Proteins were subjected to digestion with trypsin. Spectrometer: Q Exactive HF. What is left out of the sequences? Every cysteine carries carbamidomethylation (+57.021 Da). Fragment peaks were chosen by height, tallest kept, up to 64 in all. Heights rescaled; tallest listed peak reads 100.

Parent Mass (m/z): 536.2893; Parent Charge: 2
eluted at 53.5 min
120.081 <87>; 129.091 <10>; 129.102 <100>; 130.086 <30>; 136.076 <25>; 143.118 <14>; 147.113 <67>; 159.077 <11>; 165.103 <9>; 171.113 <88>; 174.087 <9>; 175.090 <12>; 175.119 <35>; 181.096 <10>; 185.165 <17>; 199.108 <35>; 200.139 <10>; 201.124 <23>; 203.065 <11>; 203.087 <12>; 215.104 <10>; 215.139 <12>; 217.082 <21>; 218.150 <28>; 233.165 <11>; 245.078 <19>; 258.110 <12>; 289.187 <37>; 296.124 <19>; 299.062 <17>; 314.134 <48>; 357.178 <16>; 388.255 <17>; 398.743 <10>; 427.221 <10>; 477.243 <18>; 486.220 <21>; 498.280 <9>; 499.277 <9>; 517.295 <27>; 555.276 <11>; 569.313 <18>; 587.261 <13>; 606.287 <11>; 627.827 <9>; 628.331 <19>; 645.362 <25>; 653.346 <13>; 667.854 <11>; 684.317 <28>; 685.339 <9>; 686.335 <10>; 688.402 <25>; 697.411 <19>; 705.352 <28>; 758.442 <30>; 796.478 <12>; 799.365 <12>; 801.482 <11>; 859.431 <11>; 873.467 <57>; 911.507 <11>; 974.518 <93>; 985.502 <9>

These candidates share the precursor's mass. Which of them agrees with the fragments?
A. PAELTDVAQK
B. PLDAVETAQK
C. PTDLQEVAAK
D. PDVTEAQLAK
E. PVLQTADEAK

C.

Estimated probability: 99%
Fragment assignments: 129.102 [y(1)-H2O] | 130.086 [y(1)-NH3] | 147.113 [y(1)] | 171.113 [a(2)] | 181.096 [b(2)-H2O] | 199.108 [b(2)] | 200.139 [y(2)-H2O] | 201.124 [y(2)-NH3] | 217.082 [TD internal] | 218.150 [y(2)] | 258.110 [QE internal] | 289.187 [y(3)] | 296.124 [b(3)-H2O] | 314.134 [b(3)] | 357.178 [DLQ internal] | 388.255 [y(4)] | 427.221 [b(4)] | 486.220 [DLQE internal] | 517.295 [y(5)] | 555.276 [b(5)] | 628.331 [y(6)-NH3] | 645.362 [y(6)] | 684.317 [b(6)] | 758.442 [y(7)] | 873.467 [y(8)] | 974.518 [y(9)]